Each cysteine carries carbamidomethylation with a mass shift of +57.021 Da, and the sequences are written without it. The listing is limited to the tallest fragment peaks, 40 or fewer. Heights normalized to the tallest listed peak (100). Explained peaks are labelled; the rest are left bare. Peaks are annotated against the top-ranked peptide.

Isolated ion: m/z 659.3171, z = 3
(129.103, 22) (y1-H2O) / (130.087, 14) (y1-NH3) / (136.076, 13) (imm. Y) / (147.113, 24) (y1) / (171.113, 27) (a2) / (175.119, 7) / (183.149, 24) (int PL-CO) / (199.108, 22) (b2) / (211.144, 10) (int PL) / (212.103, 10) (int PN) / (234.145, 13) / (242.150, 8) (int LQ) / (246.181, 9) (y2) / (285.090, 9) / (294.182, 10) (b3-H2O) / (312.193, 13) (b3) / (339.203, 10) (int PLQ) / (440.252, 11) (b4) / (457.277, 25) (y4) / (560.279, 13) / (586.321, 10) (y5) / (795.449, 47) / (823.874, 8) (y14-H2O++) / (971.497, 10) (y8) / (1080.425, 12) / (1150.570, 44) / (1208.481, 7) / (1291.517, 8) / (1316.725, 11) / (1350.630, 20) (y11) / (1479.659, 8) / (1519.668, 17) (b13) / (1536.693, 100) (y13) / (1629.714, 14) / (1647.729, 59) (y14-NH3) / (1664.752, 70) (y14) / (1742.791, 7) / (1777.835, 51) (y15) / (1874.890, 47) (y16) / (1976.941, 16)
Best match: TPLQGESYENRDEPNVK, 99%
Mods: none | Calculated mass: 1974.9283 Da | Mass error: +0.6 ppm | Explained intensity: 75% | Cleavages seen: 10 of 16 | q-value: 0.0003 | Species: Trypanosoma brucei | Precursor neutral mass: 1974.929 Da | Residues whose order the peaks leave open: G5-E6, S7-E9, N10-D12, P14-N15

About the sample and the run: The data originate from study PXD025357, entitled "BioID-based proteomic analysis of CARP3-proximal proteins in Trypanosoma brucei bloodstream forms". Source species: Trypanosoma brucei. The sample: material: cells; time: bloodstream form. Proteins were proteolysed with trypsin. Spectrometer: Q Exactive. Charge deconvolution was applied to those fragments whose charge was readable.